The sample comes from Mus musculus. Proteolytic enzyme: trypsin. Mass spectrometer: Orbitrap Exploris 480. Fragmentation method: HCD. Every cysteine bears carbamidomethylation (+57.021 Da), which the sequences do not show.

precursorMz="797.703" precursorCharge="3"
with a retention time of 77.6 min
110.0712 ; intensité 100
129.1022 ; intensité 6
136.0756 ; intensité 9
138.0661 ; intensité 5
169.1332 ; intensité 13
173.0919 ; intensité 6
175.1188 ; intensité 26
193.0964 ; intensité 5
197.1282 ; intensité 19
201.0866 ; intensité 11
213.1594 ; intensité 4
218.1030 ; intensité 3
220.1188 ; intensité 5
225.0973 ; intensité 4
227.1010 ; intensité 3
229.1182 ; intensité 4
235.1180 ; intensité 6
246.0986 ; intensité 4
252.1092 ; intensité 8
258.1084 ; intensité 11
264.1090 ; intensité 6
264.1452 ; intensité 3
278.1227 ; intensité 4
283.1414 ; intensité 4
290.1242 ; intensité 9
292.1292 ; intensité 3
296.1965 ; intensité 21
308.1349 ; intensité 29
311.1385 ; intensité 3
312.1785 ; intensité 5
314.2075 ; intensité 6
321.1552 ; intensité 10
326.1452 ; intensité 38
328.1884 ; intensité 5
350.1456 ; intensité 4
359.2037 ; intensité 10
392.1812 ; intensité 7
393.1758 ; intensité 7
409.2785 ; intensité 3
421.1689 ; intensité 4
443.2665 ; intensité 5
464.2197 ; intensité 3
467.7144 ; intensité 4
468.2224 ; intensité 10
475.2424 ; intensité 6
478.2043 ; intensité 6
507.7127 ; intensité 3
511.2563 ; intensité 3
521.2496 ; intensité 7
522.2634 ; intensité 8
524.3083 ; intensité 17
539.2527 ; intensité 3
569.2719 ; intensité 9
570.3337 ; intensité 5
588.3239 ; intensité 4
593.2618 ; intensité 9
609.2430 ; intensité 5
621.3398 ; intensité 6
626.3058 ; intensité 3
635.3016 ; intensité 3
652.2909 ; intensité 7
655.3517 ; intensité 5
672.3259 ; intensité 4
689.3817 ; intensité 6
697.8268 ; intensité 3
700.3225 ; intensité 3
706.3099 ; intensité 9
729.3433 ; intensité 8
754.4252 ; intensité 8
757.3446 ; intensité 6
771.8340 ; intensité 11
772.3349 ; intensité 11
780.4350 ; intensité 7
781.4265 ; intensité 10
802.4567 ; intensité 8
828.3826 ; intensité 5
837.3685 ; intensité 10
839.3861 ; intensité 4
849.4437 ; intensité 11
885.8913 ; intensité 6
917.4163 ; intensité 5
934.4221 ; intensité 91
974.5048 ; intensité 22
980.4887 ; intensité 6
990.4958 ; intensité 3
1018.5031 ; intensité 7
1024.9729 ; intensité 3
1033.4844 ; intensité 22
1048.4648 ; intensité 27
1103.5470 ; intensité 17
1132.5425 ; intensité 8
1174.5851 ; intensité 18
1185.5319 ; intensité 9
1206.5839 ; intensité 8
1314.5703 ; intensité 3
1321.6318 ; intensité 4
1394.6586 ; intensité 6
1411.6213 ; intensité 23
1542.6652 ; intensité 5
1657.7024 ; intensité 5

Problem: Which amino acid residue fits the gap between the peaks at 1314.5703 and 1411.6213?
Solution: Spacing 97.0510 -> proline (P), residue mass 97.0528.

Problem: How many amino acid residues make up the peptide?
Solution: Residue count: 22.

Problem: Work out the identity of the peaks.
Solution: {"175.12": "y1", "521.25": "y5", "652.29": "y6", "837.37": "y8", "934.42": "y9", "467.71": "y9^2", "1048.46": "y10", "1185.53": "y11", "593.26": "y11^2", "1314.57": "y12", "1411.62": "y13", "706.31": "y13^2", "1542.67": "y14", "771.83": "y14^2", "1657.70": "y15", "885.89": "y16^2", "1033.48": "y19^2", "326.15": "b3", "522.26": "b5", "621.34": "b6", "849.44": "b8", "980.49": "b9", "1206.58": "b11", "672.33": "b12^2", "729.34": "b13^2", "1024.97": "y19-NH3^2", "308.13": "b3-H2O", "169.13": "int(PV-CO)", "197.13": "int(PV)", "213.16": "int(VI)", "225.10": "int(SH)", "227.10": "int(PE)", "229.12": "int(ID)", "235.12": "int(HP)", "252.11": "int(HN)", "283.14": "int(PGQ)", "296.20": "int(PVV)", "328.19": "int(VID)", "409.28": "int(PVVI)", "478.20": "int(PEHN)", "524.31": "int(PVVID)", "655.35": "int(PVVIDM)", "110.07": "H immonium", "772.33": "y14^2 isotope"}

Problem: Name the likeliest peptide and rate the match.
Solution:
1) TSHPVVIDMPEHNPGQMGGTMR (confidence 0.99)

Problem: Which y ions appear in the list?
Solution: y1, y5, y6, y8, y9, y10, y11, y12, y13, y14, y15, y16 and y19.